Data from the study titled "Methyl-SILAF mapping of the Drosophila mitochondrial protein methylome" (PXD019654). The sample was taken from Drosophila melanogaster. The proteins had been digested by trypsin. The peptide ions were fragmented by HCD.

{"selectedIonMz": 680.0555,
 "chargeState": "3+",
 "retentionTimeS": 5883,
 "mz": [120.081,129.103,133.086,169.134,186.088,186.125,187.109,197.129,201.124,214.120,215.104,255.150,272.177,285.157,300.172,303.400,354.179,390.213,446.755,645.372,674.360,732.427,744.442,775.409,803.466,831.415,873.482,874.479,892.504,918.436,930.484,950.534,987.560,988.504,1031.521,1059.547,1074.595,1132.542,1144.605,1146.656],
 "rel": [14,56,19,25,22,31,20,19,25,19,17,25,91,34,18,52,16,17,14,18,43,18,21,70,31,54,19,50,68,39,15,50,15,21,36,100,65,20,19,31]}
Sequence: KGGTQHLGLPVFASVAEAKK
How sure: probable
Modified residues: none | Theoretical neutral mass: 2037.1371 Da | Precursor mass error: +3.7 ppm | Bond coverage: 6 of 19 | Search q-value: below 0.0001 | Precursor neutral mass: 2037.145 Da
Interpreted peaks: immonium F (120.08); y1-H2O (129.10); b2 (186.13); b8++ (390.21); b9++ (446.76); y7 (732.43); y8 (803.47); b18-H2O++ (873.48); b9 (892.50); y9 (950.53); y11 (1146.66)